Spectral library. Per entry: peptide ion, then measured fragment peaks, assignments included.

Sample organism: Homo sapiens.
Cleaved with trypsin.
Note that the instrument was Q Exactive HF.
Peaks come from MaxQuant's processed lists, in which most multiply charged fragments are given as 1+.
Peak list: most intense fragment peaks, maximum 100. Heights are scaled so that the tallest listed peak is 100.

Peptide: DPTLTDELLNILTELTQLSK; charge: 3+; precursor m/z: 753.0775
{147.113, 10} [y1+] {171.113, 7} [internal PT-CO] {181.098, 10} [internal PT-H2O]
{185.092, 9} [a2+] {195.074, 8} [b2-H2O+] {197.129, 12} [internal TL-H2O]
{199.107, 10} [internal PT] {199.181, 9} {200.140, 15} [internal LN-CO]
{203.102, 8} [internal TE-CO] {213.086, 8} [b2+] {215.139, 20} [internal TL]
{217.085, 7} {228.135, 21} [internal LN] {230.113, 17} [internal TQ]
{231.098, 21} [internal TE] {234.145, 31} [y2+] {241.977, 7}
{243.134, 9} [internal EL] {296.123, 36} [b3-H2O+] {314.135, 26} [b3+]
{326.171, 16} [internal LTE-H2O] {343.198, 10} [internal LTQ] {344.180, 11} [internal LTE]
{346.119, 7} {347.229, 17} [y3+] {358.163, 8} [internal DEL]
{409.208, 18} [b4-H2O+] {427.218, 19} [b4+] {457.271, 10}
{458.260, 17} [y4-NH3+] {459.210, 11} [internal LTDE] {475.288, 12} [y4+]
{528.268, 29} [b5+] {540.304, 10} {555.279, 10}
{572.290, 24} {576.335, 40} [y5+] {643.293, 16} [b6+]
{668.350, 18} {689.417, 45} [y6+] {772.335, 62} [b7+]
{818.455, 24} [y7+] {867.408, 10} [b8-H2O+] {885.422, 81} [b8+]
{919.509, 100} [y8+] {980.482, 10} {998.499, 30} [b9+]
{999.519, 15} {1032.594, 48} [y9+] {1112.540, 14} [b10+]
Match confidence: 99%

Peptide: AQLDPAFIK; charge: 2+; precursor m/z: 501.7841
{147.113, 23} [y1+] {157.132, 5} {159.091, 6}
{166.050, 23} {167.071, 5} {169.097, 21} [internal PA]
{169.133, 13} {170.117, 7} {171.113, 6}
{175.118, 14} {183.076, 35} [b2-NH3+] {197.128, 7}
{199.180, 8} {200.103, 45} [b2+] {206.328, 4}
{212.598, 5} {212.649, 50} {217.137, 6}
{225.121, 7} {228.133, 6} {231.097, 5}
{233.164, 8} {241.106, 7} {242.150, 7} [internal QL]
{244.164, 6} {260.197, 19} [y2+] {284.122, 8} [internal DPA]
{302.149, 18} {313.187, 6} [b3+] {316.165, 52} [internal PAF]
{401.252, 14} {407.265, 15} [y3+] {429.247, 8} [internal PAFI]
{431.192, 10} [internal DPAF] {457.263, 7} [y8-H2O++] {478.303, 7} [y4+]
{508.238, 9} [b5-NH3+] {544.273, 15} {575.355, 100} [y5+]
{588.343, 6} {617.329, 7} {657.359, 8}
{690.377, 11} [y6+] {783.835, 5} {803.469, 12} [y7+]
{914.496, 8} [y8-NH3+]
Match confidence: 99%